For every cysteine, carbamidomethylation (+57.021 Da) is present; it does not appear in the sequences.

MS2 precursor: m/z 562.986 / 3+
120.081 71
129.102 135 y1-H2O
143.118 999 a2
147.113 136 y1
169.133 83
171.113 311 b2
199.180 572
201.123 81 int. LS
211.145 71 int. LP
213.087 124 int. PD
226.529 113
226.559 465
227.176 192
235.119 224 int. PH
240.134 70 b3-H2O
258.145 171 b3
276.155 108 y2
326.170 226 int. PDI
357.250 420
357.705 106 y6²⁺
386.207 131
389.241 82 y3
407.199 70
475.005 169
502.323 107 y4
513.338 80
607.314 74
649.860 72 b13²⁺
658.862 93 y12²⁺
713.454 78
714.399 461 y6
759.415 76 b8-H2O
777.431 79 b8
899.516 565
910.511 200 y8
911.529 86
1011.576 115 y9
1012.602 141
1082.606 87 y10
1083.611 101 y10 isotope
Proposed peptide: GLSLPHATPVPDIIEK (firm)
PTMs: none | Molecular formula: C77H127N19O23 | Intensity explained: 56% | Bond coverage: 11 of 15 | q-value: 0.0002 | Stretches of unproven order: G1-L2, P5-H6, P9-V10, P11-D12
Apparently also in the isolation window: LLGESLGVPIK, 2+, precursor 563.35. Ions: b2 = 227.18, y3 = 357.25, y5 = 513.34, y7 = 713.45, y9 = 899.52, y10 = 1012.60

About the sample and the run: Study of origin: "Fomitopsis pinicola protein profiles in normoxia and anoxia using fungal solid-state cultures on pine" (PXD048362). Species of origin: Fomitopsis pinicola. The enzyme used for digestion was trypsin. Spectrometer: Orbitrap Exploris 480.